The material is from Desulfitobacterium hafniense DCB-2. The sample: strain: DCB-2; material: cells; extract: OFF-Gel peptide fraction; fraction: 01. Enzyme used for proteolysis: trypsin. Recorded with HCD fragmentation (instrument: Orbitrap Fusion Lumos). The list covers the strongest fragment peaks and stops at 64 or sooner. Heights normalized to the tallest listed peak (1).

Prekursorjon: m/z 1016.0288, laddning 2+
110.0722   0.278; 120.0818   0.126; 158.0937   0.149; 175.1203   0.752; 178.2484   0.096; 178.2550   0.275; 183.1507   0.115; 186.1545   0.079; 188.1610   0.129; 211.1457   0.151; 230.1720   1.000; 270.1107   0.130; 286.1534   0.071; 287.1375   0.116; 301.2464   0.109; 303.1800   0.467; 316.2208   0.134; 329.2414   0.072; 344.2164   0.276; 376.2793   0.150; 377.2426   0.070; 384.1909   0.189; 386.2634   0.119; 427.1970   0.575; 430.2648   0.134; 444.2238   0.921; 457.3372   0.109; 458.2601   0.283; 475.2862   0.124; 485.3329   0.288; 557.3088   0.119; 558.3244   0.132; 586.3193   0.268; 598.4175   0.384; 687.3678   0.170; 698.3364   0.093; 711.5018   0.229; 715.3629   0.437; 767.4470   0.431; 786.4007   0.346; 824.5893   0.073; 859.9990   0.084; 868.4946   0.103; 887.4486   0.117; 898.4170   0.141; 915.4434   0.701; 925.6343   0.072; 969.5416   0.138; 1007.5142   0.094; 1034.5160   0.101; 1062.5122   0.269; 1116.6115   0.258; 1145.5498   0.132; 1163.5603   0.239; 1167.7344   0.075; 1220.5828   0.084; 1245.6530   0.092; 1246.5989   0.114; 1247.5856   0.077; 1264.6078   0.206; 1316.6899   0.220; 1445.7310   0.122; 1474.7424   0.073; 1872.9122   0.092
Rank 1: [+229.1629]-NNQEAEFTTPLIPGDR
Probability: 99%
Chemical formula: C85[13C]4H140N23[15N]O30
Matched intensity: 72%
Bonds covered: 12 of 15
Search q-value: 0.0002
Observed mass: 2030.043 Da
Assignments: 175.1203 is y1 +R, 444.2238 is y4 +PGD, 557.3088 is y5 +I, 767.4470 is y7 +PL, 868.4946 is y8 +T, 969.5416 is y9 +T, 1116.6115 is y10 +F, 1245.6530 is y11 +E, 1316.6899 is y12 +A, 1445.7310 is y13 +E, 344.2164 is b1 +[+229.1629]-N, 458.2601 is b2 +N, 586.3193 is b3 +Q, 715.3629 is b4 +E, 786.4007 is b5 +A, 915.4434 is b6 +E, 1062.5122 is b7 +F, 1163.5603 is b8 +T, 1264.6078 is b9 +T, 1474.7424 is b11 +PL, 158.0937 is y1-17, 427.1970 is y4-17, 698.3364 is b4-17, 898.4170 is b6-17, 1145.5498 is b8-18, 1246.5989 is b9-18, 1247.5856 is b9-17, 316.2208 is a1, 430.2648 is a2, 558.3244 is a3, 687.3678 is a4, 887.4486 is a6, 1034.5160 is a7, 1007.5142 is prec-17^2, 183.1507 is internal-PL-28, 211.1457 is internal-PL, 270.1107 is internal-PGD, 120.0818 is imm(F), 230.1720 is cleaved tag